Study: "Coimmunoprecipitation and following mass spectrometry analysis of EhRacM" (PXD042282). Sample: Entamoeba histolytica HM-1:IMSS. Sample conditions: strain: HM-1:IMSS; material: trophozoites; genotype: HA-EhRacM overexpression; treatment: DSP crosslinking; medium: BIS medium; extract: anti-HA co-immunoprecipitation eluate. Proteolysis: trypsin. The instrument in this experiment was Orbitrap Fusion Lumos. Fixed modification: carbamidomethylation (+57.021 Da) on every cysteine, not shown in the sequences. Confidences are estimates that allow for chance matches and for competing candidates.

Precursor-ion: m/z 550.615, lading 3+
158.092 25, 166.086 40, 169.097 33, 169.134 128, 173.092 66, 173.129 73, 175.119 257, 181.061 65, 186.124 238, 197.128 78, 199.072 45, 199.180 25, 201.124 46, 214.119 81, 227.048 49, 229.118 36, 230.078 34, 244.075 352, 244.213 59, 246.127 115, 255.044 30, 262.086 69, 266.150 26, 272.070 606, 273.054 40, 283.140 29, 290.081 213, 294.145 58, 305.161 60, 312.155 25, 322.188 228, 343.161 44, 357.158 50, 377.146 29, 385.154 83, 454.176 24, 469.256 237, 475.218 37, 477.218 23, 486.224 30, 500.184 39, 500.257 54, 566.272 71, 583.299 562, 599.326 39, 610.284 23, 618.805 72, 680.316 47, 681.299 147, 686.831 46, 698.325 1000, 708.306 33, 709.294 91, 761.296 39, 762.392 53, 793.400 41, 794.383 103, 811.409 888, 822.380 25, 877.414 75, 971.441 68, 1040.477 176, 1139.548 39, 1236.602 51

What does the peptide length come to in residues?
14 residues in total.

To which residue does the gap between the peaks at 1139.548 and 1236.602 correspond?
A gap of 97.054 fits proline (P), residue mass 97.053.

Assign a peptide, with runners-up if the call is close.
NVSLPVYDYVTHSR (99%)

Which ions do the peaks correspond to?
158.09 y1-NH3; 175.12 y1; 186.12 a2; 214.12 b2; 283.14 b3-H2O; 500.26 y4; 599.33 y5; 618.81 y10++; 762.39 y6; 877.41 y7; 1040.48 y8; 1139.55 y9; 1236.60 y10
Looks chimeric with: ECLDNFFR (2+, m/z 550.75): 290.08 b2; 322.19 y2; 469.26 y3; 583.30 y4; 698.33 y5; 811.41 y6; 971.44 y7